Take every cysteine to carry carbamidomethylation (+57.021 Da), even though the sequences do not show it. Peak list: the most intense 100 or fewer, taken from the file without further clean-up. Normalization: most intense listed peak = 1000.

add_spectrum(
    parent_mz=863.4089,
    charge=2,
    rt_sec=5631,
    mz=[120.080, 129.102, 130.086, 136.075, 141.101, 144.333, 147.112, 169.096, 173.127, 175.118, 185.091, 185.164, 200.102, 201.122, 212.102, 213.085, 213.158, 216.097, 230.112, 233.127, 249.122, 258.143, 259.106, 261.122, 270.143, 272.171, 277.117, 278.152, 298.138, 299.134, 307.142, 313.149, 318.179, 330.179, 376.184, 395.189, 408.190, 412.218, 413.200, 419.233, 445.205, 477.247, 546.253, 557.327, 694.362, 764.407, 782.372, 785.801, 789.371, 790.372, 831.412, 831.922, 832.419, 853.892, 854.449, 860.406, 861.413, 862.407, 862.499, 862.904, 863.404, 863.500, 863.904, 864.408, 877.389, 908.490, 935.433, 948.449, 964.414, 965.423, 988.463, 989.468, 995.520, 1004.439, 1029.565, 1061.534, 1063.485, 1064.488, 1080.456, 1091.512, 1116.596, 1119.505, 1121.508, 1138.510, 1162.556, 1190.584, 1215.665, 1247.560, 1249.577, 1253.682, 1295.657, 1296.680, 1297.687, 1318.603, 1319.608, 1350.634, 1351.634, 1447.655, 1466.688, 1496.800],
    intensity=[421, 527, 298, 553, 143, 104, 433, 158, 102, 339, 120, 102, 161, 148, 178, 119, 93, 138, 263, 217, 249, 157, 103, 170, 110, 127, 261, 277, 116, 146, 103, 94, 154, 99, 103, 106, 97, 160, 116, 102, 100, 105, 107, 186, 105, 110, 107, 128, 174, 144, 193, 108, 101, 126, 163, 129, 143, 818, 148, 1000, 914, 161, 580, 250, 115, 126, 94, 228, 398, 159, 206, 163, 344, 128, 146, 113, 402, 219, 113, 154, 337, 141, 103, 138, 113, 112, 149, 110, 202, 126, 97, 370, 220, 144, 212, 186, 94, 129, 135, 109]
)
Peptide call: EFVTSVVSCCPAELK
Confidence in the match: 99%
Modified residues: only the fixed ones
Monoisotopic mass: 1724.8113 Da
Precursor error: -4.7 ppm
Share of listed intensity explained: 34%
Bond coverage: 9 of 14
Protein: Alanyl-tRNA synthetase domain containing 1 (AARSD1, A0A671U1Q3)
Location: 13-27
Measured neutral mass: 1724.803 Da
Identified fragments: y1 at 147.112, y5 at 557.327, y7 at 877.389, y8 at 964.414, y9 at 1063.485, y10 at 1162.556, y11 at 1249.577, y12 at 1350.634, b2 at 277.117, b3 at 376.184, y1-H2O at 129.102, y1-NH3 at 130.086, b2-H2O at 259.106, b5-H2O at 546.253, b8-H2O at 831.412, a2 at 249.122, p(2+) at 863.404, internal PAE at 298.138, imm(F) at 120.080, b8-H2O isotope at 832.419, p(2+) isotope at 863.904, p(2+) 2nd isotope at 864.408, y8 isotope at 965.423, y9 isotope at 1064.488, y12 isotope at 1351.634

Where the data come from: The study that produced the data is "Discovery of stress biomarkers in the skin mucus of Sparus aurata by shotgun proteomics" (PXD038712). This sample is of Sparus aurata origin. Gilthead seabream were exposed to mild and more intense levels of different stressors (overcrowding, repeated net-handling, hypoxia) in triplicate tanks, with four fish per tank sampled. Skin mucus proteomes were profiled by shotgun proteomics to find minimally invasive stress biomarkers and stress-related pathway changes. Conditions of this sample: material: skin mucus; treatment: hypoxia. Digested with trypsin. Data acquired on Q Exactive.